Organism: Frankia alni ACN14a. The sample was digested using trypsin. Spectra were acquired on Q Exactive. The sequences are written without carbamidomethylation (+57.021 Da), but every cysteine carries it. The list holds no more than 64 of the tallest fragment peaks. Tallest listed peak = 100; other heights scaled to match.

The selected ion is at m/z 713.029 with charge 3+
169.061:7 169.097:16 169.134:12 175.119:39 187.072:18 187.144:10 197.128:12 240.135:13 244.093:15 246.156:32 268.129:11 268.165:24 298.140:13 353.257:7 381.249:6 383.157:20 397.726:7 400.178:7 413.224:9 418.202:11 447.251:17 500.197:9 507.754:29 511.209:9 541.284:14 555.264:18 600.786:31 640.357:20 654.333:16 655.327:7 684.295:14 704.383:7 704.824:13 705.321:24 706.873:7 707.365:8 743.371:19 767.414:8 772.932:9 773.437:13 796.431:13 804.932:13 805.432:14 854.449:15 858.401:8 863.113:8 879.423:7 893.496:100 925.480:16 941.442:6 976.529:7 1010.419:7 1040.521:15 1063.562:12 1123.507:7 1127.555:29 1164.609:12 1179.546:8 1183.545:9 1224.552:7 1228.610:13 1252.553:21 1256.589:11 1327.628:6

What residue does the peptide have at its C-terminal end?
That is arginine (R).

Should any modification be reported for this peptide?
Yes - oxidation on M12.

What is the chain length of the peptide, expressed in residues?
20 residues in total.

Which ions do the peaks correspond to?
y1 175.119, y3 413.224, y4 541.284, y5 640.357, y7 796.431, y8 893.496, y8++ 447.251, y9 1040.521, y10 1127.555, y11 1228.610, y13++ 706.873, y15++ 804.932, b2 187.072, y9-CH4SO 976.529, y10-CH4SO 1063.562, y11-CH4SO 1164.609, y15-CH4SO++ 772.932, b2-H2O 169.061, b3-H2O 268.129, b4-H2O 383.157, b5-H2O 511.209, internal PVA 268.165, internal PVAL 381.249, y15-CH4SO++ 13C 773.437, y15++ 13C 805.432

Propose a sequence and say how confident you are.
EGVDQPVALTSM[+15.9949]PGVVQHTR
Assignment confidence: 0.99

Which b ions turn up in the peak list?
b2.

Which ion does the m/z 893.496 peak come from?
Ion: y8. m/z: 893.496. Corresponds to the last 8 residues (PGVVQHTR), charge 1+.

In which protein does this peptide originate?
Delta-aminolevulinic acid dehydratase (hemB, Q0RS14), residues 19 to 38.

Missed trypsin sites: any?
There are none.